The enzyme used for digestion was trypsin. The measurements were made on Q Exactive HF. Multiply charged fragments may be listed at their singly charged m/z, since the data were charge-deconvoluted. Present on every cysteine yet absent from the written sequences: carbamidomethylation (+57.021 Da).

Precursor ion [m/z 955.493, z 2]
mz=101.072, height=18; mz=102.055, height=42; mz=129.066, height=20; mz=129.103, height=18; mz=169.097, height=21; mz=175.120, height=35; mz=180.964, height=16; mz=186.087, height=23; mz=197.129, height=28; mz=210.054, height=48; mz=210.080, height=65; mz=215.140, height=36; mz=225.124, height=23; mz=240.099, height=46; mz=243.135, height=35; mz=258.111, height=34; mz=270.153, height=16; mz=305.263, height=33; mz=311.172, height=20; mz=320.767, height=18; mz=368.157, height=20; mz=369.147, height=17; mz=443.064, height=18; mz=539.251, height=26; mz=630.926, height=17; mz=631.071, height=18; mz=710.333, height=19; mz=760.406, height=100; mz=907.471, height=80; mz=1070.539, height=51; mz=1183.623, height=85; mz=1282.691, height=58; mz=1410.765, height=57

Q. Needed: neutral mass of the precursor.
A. 1908.971 Da, i.e. (m/z − 1.00728) × 2.

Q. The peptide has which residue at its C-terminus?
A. Arginine [R].

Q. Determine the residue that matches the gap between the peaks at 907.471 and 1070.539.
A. Gap 163.068: tyrosine (Y), residue mass 163.063.

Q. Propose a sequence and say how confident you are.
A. ELEQGAVLYFPNLNFR
Reliability: confident
Other candidates: none found

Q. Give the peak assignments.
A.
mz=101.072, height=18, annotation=imm Q; mz=102.055, height=42, annotation=a1; mz=129.066, height=20, annotation=GA internal; mz=129.103, height=18, annotation=?; mz=169.097, height=21, annotation=?; mz=175.120, height=35, annotation=y1; mz=180.964, height=16, annotation=?; mz=186.087, height=23, annotation=QG internal; mz=197.129, height=28, annotation=?; mz=210.054, height=48, annotation=?; mz=210.080, height=65, annotation=?; mz=215.140, height=36, annotation=a2; mz=225.124, height=23, annotation=b2-H2O; mz=240.099, height=46, annotation=?; mz=243.135, height=35, annotation=b2; mz=258.111, height=34, annotation=?; mz=270.153, height=16, annotation=?; mz=305.263, height=33, annotation=?; mz=311.172, height=20, annotation=?; mz=320.767, height=18, annotation=?; mz=368.157, height=20, annotation=?; mz=369.147, height=17, annotation=?; mz=443.064, height=18, annotation=?; mz=539.251, height=26, annotation=b5-H2O; mz=630.926, height=17, annotation=?; mz=631.071, height=18, annotation=?; mz=710.333, height=19, annotation=b7-NH3; mz=760.406, height=100, annotation=y6; mz=907.471, height=80, annotation=y7; mz=1070.539, height=51, annotation=y8; mz=1183.623, height=85, annotation=y9; mz=1282.691, height=58, annotation=y10; mz=1410.765, height=57, annotation=y12